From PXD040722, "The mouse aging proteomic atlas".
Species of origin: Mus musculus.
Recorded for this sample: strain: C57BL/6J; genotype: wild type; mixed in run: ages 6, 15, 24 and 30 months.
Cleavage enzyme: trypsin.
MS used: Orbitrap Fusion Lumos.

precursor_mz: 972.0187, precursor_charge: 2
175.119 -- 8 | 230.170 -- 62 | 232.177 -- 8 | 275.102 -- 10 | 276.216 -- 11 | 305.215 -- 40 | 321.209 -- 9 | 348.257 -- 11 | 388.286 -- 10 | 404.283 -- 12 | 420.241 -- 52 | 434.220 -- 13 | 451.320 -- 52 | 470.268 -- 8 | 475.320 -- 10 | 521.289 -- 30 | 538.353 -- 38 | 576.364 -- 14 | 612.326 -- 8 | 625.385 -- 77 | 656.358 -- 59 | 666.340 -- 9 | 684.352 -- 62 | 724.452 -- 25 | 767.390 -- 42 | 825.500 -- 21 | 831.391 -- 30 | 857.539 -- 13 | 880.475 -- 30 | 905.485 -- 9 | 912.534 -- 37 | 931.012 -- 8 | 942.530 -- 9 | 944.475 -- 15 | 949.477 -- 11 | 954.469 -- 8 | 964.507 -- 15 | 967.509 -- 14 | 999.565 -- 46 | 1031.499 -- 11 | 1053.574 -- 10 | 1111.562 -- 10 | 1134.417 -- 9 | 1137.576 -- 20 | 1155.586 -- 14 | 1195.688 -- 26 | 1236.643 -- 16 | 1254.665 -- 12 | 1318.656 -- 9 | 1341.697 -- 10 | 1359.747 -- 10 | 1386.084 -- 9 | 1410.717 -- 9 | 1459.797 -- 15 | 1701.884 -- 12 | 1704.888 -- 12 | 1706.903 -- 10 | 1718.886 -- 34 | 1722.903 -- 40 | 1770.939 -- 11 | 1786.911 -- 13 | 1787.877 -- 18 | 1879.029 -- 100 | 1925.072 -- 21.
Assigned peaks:
m/z 451.320: y1 +K[TMTpro]
m/z 538.353: y2 +S
m/z 625.385: y3 +S
m/z 724.452: y4 +V
m/z 825.500: y5 +T
m/z 912.534: y6 +S
m/z 999.565: y7 +S
m/z 420.241: b1 +[TMTpro]-D
m/z 521.289: b2 +T
m/z 684.352: b3 +Y
m/z 831.391: b4 +M[Oxidation]
m/z 944.475: b5 +L
m/z 1031.499: b6 +S
m/z 1318.656: b9 +STV
m/z 1195.688: y9-CH4SO
m/z 1459.797: y11-CH4SO
m/z 666.340: b3-H2O
m/z 767.390: b4-CH4SO
m/z 880.475: b5-CH4SO
m/z 967.509: b6-CH4SO
m/z 1155.586: b8-CH4SO
m/z 656.358: a3
m/z 305.215: whole tag
Best candidate: [TMTpro]-DTYM[Oxidation]LSSTVSSK[TMTpro] (0.99)
Calculated mass: 1942.0214 Da
Matched intensity: 54%
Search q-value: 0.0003
From protein: Phosphopentomutase (Pgm2, Q7TSV4)
Organism: Mus musculus